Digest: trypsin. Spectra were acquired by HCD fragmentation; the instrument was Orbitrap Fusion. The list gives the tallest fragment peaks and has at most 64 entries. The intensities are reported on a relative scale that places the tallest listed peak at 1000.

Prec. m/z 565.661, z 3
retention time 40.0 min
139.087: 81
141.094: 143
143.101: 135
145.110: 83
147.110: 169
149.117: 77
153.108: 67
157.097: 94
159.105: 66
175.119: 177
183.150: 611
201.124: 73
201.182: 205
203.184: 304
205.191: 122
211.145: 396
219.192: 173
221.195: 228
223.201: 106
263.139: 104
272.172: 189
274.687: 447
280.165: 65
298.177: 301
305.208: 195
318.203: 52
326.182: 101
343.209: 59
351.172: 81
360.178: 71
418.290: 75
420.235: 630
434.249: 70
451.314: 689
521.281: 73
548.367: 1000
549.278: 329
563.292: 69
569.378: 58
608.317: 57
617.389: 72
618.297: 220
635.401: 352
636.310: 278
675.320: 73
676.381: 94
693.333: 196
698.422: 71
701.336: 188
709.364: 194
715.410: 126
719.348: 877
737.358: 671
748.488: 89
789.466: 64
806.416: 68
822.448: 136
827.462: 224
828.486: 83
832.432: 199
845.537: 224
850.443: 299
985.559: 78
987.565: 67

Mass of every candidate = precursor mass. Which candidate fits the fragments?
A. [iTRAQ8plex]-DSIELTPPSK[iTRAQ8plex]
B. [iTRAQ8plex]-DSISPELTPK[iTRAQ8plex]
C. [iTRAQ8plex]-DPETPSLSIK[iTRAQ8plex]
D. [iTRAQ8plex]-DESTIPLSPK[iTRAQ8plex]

D, namely [iTRAQ8plex]-DESTIPLSPK[iTRAQ8plex]. In terms of matched b and y ions, the counts are 4 for A, 4 for B, 2 for C and 12 for D.

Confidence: 99%
Fragment assignments: 548.367 is y2, 719.348 is b4-H2O, 451.314 is y1, 737.358 is b4, 420.235 is b1, 183.150 is internal IP-CO, 274.687 is y2(2+), 211.145 is internal IP, 635.401 is y3, 549.278 is b2, 298.177 is internal PLS, 850.443 is b5, 636.310 is b3, 845.537 is y5, 618.297 is b3-H2O, 832.432 is b5-H2O, 305.208 is cleaved tag, 709.364 is a4, 822.448 is a5, 748.488 is y4, 201.124 is internal LS, 521.281 is a2, 617.389 is y3-H2O, 280.165 is internal PLS-H2O, 608.317 is a3, 318.203 is y3(2+)